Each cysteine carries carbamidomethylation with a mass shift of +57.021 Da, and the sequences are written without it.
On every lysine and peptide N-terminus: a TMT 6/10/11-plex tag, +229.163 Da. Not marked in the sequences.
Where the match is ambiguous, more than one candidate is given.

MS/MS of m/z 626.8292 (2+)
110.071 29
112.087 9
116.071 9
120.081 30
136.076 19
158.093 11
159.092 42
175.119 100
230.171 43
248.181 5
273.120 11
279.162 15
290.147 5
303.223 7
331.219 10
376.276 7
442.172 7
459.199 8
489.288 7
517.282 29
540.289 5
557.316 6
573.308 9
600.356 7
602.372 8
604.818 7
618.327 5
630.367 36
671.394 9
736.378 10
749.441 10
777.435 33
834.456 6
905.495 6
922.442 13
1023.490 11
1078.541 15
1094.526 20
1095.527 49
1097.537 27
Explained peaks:
* 112.087 = immonium R-17
* 120.081 = immonium F
* 158.093 = y1-17
* 159.092 = immonium W
* 175.119 = y1
* 230.171 = tag ion
* 273.120 = y2-17
* 290.147 = y2
* 303.223 = a1
* 331.219 = b1
* 459.199 = y3-17
* 489.288 = a3
* 517.282 = b3
* 602.372 = a4
* 630.367 = b4
* 736.378 = y5
* 749.441 = a5
* 777.435 = b5
* 922.442 = y7
* 1078.541 = b7
Proposed peptides: {"TGELFWDR": 0.99}
PTMs: only the fixed ones | Chemical formula: C55[13C]4H86N13[15N]O16 | Theoretical neutral mass: 1251.6451 Da | Precursor error: -1.0 ppm | Explained intensity: 63% | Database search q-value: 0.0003

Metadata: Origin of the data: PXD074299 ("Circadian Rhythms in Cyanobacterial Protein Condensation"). Organism of origin: Synechococcus elongatus PCC 7942 = FACHB-805. Conditions of this sample: strain: PCC 7942; time: dawn; extract: insoluble pellet fraction. The peptides come from proteins digested with trypsin. Data were collected with HCD fragmentation on Orbitrap Fusion Lumos.